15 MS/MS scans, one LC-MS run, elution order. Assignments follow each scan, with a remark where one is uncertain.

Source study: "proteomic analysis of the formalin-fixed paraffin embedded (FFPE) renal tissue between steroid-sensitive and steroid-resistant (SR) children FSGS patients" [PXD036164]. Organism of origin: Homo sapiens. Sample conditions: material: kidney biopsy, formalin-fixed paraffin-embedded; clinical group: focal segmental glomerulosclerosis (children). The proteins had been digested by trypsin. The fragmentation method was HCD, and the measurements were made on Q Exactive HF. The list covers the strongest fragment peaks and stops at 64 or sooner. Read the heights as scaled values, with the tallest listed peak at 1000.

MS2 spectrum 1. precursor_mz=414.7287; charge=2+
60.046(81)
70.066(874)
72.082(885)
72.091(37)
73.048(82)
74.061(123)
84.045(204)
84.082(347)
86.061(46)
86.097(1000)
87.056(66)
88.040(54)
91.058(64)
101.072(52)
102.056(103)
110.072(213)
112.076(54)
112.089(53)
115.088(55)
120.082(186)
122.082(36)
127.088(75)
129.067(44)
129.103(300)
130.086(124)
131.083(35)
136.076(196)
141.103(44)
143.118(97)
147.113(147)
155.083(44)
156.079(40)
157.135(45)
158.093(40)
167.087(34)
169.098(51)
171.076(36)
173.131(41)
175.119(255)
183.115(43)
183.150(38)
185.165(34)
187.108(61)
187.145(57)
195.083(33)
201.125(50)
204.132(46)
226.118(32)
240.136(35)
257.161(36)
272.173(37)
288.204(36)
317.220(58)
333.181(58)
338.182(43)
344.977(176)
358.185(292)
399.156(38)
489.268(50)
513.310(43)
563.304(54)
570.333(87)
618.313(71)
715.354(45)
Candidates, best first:
- LPEGDLGK | favoured
Marked peaks: 86.10 = immonium L/I, 70.07 = immonium P, 84.08 = immonium K-NH3, 129.10 = y_1-H2O, 358.19 = y_7^2+, 84.05 = immonium E-H2O, 147.11 = y_1, 130.09 = y_1-NH3, 102.06 = immonium E, 618.31 = y_6, 187.11 = y_2-NH3, 317.22 = y_3, 88.04 = immonium D, 489.27 = y_5, 204.13 = y_2, 715.35 = y_7, 183.15 = a_2

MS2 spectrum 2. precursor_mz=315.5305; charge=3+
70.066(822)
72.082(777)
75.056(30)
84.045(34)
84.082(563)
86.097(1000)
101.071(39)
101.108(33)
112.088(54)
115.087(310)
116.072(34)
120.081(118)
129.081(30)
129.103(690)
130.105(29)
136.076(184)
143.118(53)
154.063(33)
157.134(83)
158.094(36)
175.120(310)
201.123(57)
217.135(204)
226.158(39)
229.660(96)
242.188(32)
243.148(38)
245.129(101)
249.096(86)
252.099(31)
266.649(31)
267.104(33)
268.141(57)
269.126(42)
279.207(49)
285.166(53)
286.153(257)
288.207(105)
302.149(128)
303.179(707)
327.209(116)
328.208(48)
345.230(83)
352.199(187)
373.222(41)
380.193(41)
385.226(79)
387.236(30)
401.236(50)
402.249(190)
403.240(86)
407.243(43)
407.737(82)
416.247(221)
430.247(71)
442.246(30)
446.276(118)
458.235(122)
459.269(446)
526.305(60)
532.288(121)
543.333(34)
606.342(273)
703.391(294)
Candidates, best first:
- LKPFGVQR | secure
Matched intensity: 71%
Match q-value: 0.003
Species: Homo sapiens
Marked peaks: 86.10 = immonium L/I, 70.07 = immonium P, 72.08 = immonium V, 303.18 = y_2, 84.08 = immonium K-NH3, 459.27 = y_4, 175.12 = y_1, 703.39 = y_6, 606.34 = y_5, 286.15 = y_2-NH3, 416.25 = y_7^2+, 217.14 = internal PF-CO, 402.25 = y_3, 352.20 = y_6^2+, 302.15 = internal PFG, 120.08 = immonium F, 245.13 = internal PF, 407.74 = y_7-NH3^2+, 385.23 = y_3-NH3, 430.25 = internal KPFG, 526.31 = b_5-NH3, 112.09 = immonium R-NH3, 373.22 = internal KPF, 226.16 = internal KP, 101.07 = immonium Q, 158.09 = y_1-NH3, 543.33 = b_5, 84.05 = immonium Q-NH3, 101.11 = immonium K, 242.19 = b_2, 442.25 = y_4-NH3

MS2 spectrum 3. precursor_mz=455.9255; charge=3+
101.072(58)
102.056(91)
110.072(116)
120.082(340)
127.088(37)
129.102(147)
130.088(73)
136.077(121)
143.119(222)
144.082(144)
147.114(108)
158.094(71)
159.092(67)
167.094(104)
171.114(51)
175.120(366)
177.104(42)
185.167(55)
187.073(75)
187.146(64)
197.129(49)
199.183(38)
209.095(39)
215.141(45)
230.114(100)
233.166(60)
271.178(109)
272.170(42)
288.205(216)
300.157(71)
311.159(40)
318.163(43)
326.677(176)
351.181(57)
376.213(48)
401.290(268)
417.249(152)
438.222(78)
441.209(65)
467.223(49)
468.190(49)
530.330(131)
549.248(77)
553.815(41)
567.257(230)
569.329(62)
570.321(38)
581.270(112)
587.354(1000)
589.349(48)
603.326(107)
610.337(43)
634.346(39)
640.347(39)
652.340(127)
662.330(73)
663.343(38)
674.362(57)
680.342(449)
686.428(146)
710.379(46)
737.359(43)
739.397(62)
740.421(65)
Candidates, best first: unassigned

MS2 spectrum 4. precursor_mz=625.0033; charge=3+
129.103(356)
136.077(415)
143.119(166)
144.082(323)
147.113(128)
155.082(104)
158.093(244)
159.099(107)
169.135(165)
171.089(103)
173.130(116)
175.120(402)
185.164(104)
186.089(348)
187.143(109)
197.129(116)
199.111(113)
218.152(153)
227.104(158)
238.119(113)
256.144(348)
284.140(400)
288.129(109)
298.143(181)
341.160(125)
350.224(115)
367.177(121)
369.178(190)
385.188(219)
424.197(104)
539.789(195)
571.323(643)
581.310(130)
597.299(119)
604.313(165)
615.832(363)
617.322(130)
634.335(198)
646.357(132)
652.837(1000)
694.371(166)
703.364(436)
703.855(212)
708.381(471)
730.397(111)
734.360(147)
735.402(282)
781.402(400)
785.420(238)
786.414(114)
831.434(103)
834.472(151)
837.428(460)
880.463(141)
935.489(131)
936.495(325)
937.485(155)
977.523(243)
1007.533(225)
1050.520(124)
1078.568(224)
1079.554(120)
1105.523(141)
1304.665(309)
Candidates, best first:
- VLHM(+15.99)VGDKPVFSFQPR | probable
Matched intensity: 13%
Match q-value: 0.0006
Species: Homo sapiens
Marked peaks: 175.12 = y_1, 781.40 = y_6, 158.09 = y_1-NH3, 977.52 = y_8, 634.34 = y_5, 880.46 = y_7, 350.22 = b_3, 185.16 = a_2

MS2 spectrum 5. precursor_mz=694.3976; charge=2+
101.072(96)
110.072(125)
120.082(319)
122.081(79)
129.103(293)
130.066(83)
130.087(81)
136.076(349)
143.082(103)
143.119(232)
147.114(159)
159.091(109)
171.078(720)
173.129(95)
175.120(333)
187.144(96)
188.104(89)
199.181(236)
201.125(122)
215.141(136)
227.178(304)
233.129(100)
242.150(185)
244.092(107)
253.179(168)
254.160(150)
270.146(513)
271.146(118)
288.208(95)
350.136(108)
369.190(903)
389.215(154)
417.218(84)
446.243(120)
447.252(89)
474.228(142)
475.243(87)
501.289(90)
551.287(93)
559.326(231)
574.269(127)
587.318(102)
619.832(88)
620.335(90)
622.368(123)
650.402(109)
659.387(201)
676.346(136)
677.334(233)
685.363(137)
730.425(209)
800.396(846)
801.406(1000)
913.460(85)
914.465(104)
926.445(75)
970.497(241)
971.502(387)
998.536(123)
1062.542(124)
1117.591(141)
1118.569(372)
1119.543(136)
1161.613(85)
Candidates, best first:
- ILVNM(+15.99)AAGQVSIR | probable
Matched intensity: 13%
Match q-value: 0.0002
Species: Homo sapiens
Marked peaks: 175.12 = y_1, 227.18 = b_2, 199.18 = a_2, 730.43 = y_7, 659.39 = y_6, 1062.54 = y_10, 101.07 = immonium Q, 288.21 = y_2, 1161.61 = y_11

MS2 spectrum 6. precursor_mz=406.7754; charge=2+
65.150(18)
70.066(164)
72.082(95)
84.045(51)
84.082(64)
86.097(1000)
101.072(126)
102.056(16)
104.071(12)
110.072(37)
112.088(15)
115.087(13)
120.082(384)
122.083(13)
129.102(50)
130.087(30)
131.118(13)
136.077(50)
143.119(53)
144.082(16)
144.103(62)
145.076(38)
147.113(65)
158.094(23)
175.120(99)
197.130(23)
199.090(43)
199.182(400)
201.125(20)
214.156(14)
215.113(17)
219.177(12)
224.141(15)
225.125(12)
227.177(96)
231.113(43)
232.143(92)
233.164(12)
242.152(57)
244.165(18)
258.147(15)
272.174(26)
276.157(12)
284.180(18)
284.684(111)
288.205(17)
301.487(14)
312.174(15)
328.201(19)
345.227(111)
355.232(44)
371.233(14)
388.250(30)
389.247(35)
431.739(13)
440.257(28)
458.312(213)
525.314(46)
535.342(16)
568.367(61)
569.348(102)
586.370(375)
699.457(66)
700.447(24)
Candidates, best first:
- LIQLLGR | uncertain
- LLQLLGR | outside chance
Mass alone cannot separate the I and L versions.
Marked peaks (best match): 86.10 = immonium L/I, 199.18 = a_2, 586.37 = y_5, 458.31 = y_4, 101.07 = immonium Q, 345.23 = y_3, 569.35 = y_5-NH3, 175.12 = y_1, 227.18 = b_2, 232.14 = y_2, 699.46 = y_6, 242.15 = internal IQ, 84.05 = immonium Q-NH3, 355.23 = b_3, 158.09 = y_1-NH3, 328.20 = y_3-NH3, 215.11 = y_2-NH3, 112.09 = immonium R-NH3, 214.16 = internal IQ-CO

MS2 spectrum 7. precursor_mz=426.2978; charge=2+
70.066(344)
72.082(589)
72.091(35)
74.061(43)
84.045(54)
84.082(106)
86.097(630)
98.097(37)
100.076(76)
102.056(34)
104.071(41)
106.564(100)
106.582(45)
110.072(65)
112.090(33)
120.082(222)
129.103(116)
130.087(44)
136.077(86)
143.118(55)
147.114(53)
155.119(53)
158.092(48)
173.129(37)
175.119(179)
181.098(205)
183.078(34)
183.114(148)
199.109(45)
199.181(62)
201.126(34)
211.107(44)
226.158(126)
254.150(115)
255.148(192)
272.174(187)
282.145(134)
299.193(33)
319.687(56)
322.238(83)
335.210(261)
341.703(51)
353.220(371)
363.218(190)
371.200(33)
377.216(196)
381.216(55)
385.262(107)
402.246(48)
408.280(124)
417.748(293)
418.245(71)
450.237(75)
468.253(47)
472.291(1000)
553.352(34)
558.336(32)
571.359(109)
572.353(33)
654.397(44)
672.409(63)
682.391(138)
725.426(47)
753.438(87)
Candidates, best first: not identified

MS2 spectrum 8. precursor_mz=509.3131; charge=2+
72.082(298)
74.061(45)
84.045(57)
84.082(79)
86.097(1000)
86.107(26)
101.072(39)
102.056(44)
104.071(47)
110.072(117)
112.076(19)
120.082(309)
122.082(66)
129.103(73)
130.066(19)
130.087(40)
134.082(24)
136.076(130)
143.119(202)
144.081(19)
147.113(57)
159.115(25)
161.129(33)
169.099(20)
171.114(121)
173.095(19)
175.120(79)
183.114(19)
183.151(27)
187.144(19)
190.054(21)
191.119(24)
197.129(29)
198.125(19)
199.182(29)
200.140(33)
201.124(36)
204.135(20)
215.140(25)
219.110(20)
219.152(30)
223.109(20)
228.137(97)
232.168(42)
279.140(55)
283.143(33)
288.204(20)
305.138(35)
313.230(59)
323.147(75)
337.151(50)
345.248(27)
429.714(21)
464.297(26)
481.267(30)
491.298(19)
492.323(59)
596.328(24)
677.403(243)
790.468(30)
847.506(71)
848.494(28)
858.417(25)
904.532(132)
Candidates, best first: no peptide assigned

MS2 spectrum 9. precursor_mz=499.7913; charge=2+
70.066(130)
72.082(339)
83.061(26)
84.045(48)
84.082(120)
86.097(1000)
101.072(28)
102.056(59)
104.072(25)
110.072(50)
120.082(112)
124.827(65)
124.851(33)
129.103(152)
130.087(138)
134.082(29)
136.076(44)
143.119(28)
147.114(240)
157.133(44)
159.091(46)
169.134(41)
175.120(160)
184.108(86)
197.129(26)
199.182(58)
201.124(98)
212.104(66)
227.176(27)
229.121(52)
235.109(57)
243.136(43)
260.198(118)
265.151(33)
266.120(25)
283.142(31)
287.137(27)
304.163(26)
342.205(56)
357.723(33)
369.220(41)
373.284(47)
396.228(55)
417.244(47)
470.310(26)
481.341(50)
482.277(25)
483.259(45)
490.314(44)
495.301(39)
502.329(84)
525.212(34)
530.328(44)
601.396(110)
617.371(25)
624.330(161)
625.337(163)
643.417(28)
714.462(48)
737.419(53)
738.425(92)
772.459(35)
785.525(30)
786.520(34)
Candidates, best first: no peptide assigned

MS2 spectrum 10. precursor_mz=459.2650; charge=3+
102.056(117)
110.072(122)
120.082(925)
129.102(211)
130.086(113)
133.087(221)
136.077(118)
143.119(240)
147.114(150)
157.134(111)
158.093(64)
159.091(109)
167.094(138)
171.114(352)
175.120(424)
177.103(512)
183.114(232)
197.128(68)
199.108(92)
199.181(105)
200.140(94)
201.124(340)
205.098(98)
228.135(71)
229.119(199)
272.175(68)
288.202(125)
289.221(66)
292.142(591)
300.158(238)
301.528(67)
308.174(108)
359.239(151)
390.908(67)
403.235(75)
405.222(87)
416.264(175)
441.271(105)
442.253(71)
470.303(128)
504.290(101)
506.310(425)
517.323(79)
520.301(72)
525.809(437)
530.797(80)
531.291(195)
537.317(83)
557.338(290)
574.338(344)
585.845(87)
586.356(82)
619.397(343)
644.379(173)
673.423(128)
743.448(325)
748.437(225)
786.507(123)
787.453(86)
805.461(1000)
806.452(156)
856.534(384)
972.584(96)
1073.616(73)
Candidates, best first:
- LGHARGRGPDALR | probable
Matched intensity: 29%
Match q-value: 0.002
Species: Homo sapiens
Marked peaks: 805.46 = b_8, 525.81 = y_10-H2O^2+, 175.12 = y_1, 171.11 = b_2, 143.12 = a_2, 300.16 = internal DAL, 748.44 = b_7, 359.24 = y_3, 288.20 = y_2, 110.07 = immonium H, 308.17 = b_3, 441.27 = internal ARGR, 787.45 = b_8-H2O, 403.24 = b_8^2+, 158.09 = y_1-NH3

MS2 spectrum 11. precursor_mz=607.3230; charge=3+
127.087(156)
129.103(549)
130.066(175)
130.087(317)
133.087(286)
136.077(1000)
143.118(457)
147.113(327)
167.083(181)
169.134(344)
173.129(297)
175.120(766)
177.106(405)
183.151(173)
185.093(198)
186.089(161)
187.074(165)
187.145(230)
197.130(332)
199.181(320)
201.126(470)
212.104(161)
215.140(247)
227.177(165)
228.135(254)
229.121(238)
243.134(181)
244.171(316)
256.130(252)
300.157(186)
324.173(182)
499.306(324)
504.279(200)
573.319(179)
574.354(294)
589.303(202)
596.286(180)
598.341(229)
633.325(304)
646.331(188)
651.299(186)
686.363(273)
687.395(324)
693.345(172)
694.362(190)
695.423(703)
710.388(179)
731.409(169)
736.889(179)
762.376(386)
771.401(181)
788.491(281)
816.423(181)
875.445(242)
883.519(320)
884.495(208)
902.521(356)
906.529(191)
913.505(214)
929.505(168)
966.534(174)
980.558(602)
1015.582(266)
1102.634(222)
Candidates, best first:
- SSVYANAFPSTPVNPLR | probable
Matched intensity: 20%
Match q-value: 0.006
Species: Homo sapiens
Marked peaks: 136.08 = immonium Y, 175.12 = y_1, 695.42 = y_6, 980.56 = y_9, 499.31 = y_4, 256.13 = b_3-H2O

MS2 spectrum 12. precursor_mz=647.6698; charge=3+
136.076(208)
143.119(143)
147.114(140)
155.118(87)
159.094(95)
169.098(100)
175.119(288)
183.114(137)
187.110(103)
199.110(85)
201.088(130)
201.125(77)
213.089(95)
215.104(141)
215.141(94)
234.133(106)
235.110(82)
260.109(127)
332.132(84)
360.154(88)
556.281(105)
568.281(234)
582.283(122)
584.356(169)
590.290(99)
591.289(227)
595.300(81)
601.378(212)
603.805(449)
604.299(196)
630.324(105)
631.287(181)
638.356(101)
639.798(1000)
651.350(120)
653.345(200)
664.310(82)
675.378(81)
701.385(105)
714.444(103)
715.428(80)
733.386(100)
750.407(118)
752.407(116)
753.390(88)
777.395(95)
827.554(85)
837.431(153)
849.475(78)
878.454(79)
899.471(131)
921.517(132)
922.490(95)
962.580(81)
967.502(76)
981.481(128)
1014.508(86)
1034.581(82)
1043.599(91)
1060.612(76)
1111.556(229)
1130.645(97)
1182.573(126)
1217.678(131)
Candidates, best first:
- VDFNTM(+15.99)SSTDLLNALKR | probable
Matched intensity: 16%
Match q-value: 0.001
Species: Homo sapiens
Marked peaks: 175.12 = y_1, 601.38 = y_5, 584.36 = y_5-NH3, 215.10 = b_2, 1217.68 = y_11, 701.39 = y_13-CH4SO^2+, 187.11 = a_2, 733.39 = y_13^2+, 1130.65 = y_10, 827.55 = y_7

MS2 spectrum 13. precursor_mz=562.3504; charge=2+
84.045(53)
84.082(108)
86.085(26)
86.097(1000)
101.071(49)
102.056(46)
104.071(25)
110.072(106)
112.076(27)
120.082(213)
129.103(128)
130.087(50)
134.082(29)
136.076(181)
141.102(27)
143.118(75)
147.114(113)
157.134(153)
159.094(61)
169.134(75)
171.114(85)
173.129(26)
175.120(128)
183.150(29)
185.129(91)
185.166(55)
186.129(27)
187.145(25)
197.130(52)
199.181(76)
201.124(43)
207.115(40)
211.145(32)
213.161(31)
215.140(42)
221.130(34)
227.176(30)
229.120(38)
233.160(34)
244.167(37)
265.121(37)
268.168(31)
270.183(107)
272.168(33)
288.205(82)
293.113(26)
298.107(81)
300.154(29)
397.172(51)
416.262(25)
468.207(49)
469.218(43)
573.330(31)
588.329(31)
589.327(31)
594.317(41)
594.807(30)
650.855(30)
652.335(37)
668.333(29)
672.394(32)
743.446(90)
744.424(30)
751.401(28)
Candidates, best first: no confident match

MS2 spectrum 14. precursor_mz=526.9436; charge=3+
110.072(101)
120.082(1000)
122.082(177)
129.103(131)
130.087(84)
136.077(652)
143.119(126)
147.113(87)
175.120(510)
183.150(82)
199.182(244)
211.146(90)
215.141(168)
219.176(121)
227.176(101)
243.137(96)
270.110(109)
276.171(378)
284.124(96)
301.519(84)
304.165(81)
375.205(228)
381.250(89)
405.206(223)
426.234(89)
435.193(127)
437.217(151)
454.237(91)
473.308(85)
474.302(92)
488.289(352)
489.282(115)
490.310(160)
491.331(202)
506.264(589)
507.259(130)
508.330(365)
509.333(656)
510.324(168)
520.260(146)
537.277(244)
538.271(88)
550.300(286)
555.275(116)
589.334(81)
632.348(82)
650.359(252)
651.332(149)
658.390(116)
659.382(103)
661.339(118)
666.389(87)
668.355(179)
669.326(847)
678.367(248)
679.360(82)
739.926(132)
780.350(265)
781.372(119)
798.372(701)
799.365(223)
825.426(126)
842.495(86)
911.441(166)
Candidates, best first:
- GPDALTLLEYTETR | secure
Matched intensity: 40%
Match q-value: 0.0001
Species: Homo sapiens
Marked peaks: 669.33 = y_5, 798.37 = y_6, 136.08 = immonium Y, 506.26 = y_4, 175.12 = y_1, 276.17 = y_2, 780.35 = y_6-H2O, 650.36 = b_7-H2O, 537.28 = b_6-H2O, 405.21 = y_3, 668.36 = b_7, 911.44 = y_7, 555.28 = b_6, 270.11 = b_3, 284.12 = internal PDA, 454.24 = b_5

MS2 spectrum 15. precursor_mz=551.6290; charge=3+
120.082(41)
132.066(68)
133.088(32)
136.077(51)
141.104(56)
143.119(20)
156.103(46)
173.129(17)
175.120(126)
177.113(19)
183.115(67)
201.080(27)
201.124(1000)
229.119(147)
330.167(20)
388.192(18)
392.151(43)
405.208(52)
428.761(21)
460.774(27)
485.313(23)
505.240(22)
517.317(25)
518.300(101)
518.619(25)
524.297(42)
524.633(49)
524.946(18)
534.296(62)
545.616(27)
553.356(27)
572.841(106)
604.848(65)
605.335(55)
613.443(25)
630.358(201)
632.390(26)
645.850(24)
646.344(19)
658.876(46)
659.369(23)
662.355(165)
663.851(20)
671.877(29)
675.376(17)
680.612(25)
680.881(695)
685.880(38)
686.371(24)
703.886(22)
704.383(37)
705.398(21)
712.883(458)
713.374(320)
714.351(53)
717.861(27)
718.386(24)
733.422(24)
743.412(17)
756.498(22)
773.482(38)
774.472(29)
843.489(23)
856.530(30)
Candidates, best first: no peptide assigned